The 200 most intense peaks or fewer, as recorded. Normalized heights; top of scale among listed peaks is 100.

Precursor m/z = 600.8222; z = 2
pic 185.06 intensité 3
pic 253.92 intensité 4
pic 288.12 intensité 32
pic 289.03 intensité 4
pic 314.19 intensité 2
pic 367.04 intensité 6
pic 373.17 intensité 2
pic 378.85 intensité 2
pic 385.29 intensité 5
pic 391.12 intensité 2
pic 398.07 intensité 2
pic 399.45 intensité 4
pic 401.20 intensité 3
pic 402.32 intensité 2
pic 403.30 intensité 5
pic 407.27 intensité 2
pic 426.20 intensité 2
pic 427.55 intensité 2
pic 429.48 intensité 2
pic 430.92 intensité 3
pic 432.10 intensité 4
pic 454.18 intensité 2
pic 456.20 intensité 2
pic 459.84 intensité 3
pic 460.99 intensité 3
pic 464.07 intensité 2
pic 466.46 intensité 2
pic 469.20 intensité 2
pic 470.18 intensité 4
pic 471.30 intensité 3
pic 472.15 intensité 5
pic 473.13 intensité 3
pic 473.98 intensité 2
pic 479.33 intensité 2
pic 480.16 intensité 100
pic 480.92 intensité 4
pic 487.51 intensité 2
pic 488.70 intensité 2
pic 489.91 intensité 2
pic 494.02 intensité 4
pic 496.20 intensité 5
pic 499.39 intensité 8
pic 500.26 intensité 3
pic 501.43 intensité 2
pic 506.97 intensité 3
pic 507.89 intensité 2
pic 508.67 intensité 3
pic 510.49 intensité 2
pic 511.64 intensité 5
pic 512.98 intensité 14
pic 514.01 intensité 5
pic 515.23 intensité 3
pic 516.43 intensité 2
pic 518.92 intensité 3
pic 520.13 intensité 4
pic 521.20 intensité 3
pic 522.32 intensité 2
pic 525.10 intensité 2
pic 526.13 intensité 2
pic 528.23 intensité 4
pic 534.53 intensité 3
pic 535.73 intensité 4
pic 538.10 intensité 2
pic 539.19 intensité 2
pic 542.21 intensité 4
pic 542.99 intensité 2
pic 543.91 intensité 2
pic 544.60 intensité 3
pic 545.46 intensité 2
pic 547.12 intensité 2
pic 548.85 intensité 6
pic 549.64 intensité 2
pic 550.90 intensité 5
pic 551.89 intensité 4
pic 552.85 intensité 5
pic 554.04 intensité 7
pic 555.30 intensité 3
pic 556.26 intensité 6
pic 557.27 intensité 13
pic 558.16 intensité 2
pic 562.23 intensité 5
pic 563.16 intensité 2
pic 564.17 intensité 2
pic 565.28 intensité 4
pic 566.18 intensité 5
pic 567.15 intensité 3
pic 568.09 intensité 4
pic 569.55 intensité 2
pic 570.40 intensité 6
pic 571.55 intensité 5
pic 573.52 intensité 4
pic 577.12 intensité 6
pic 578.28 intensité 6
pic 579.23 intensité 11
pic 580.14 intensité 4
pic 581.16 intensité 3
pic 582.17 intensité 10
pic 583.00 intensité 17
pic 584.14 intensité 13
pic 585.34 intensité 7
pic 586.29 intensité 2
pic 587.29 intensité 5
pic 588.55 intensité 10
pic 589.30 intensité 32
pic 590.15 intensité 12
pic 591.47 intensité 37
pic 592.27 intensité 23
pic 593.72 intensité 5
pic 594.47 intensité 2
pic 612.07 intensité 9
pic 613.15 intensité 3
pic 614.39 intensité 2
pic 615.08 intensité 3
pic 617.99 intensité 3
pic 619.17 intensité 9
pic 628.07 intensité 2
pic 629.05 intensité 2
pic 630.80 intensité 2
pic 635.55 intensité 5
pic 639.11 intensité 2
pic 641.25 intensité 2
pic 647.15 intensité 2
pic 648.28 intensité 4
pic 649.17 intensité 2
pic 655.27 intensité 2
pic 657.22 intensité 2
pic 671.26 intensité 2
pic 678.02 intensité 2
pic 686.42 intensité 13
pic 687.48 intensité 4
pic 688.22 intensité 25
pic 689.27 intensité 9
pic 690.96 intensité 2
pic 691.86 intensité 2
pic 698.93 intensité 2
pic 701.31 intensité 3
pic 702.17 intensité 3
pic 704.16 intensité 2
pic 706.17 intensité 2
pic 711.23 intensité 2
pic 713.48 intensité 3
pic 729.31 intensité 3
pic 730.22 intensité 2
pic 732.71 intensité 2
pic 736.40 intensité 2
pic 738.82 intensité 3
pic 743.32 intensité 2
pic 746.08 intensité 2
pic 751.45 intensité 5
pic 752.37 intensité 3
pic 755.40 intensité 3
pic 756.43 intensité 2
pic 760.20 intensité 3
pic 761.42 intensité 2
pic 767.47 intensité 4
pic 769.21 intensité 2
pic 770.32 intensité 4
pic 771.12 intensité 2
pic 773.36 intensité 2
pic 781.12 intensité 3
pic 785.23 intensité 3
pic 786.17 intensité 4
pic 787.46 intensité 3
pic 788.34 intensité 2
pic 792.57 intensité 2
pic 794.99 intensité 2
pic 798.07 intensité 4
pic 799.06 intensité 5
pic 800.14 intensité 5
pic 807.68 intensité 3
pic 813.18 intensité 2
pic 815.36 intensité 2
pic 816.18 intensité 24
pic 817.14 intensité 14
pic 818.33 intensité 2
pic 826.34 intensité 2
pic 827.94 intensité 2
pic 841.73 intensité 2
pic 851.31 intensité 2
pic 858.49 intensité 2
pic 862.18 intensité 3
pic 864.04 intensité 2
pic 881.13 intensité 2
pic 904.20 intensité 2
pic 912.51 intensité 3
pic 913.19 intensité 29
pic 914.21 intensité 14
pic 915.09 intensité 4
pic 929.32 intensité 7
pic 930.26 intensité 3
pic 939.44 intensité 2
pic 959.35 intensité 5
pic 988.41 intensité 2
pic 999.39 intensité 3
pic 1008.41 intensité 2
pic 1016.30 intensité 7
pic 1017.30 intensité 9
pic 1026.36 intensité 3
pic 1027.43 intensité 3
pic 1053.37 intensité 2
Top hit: SPSLQVWDLR (confidence 99%)
Calculated mass: 1199.6299 Da | Mass error: -0.0 ppm | Share of listed intensity explained: 29% | Protein's organism: Ceratopteris richardii
Interpreted peaks: 591.47 -> parent-H2O++, 589.30 -> y(4), 288.12 -> y(2), 913.19 -> b(8), 688.22 -> y(5), 816.18 -> y(6), 817.14 -> y(6) isotope, 914.21 -> b(8) isotope, 512.98 -> b(5), 557.27 -> y(9)++, 590.15 -> y(4) isotope, 689.27 -> y(5) isotope, 612.07 -> b(6), 929.32 -> y(7), 1016.30 -> y(8), 367.04 -> b(4)-H2O, 514.01 -> b(5) isotope, 253.92 -> b(3)-H2O, 930.26 -> y(7) isotope, 613.15 -> b(6) isotope, 1026.36 -> b(9)

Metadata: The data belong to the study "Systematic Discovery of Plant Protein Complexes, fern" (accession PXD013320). Source organism: Ceratopteris richardii. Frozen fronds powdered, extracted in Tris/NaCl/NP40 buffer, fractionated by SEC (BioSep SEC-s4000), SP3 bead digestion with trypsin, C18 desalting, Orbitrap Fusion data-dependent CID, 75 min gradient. Sample conditions: run type: fraction series; material: frond extract; extract: native extract, size exclusion chromatography. The peptides come from proteins digested with trypsin. What were the spectra measured on? Orbitrap Fusion. MS2 resolution: low (0.5 m/z tolerance).